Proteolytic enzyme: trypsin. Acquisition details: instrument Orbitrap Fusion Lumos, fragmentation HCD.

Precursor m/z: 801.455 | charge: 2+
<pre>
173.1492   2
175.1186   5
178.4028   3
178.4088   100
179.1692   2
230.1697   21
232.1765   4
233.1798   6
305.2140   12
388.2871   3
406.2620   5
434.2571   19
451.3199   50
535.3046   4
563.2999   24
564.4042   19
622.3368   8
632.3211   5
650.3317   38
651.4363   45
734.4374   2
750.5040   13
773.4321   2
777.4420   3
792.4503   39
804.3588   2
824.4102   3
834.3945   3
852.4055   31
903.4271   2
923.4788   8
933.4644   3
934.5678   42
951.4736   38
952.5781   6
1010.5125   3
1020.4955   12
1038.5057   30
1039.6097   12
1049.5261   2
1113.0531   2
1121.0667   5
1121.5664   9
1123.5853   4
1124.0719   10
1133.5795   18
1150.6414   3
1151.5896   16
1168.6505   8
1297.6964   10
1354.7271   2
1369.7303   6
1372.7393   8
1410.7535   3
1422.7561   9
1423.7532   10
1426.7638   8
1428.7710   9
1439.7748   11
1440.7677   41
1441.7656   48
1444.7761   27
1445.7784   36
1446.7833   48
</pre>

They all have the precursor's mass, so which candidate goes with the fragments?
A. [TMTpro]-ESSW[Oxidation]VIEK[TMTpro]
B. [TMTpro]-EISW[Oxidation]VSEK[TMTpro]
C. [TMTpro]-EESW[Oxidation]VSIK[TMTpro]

Option C, [TMTpro]-EESW[Oxidation]VSIK[TMTpro]. Tally of matched b and y ions: 4 for A, 4 for B and 14 for C.

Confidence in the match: strong, 90%
Assigned peaks: 451.3199 is y(1) | 564.4042 is y(2) | 651.4363 is y(3) | 750.5040 is y(4) | 952.5781 is y(5) | 1039.6097 is y(6) | 1168.6505 is y(7) | 434.2571 is b(1) | 563.2999 is b(2) | 650.3317 is b(3) | 852.4055 is b(4) | 951.4736 is b(5) | 1038.5057 is b(6) | 1151.5896 is b(7) | 934.5678 is y(5)-H2O | 1150.6414 is y(7)-H2O | 632.3211 is b(3)-H2O | 834.3945 is b(4)-H2O | 933.4644 is b(5)-H2O | 1020.4955 is b(6)-H2O | 1133.5795 is b(7)-H2O | 406.2620 is a(1) | 535.3046 is a(2) | 622.3368 is a(3) | 824.4102 is a(4) | 923.4788 is a(5) | 1010.5125 is a(6) | 792.4503 is prec-H2O 2+ | 305.2140 is intact tag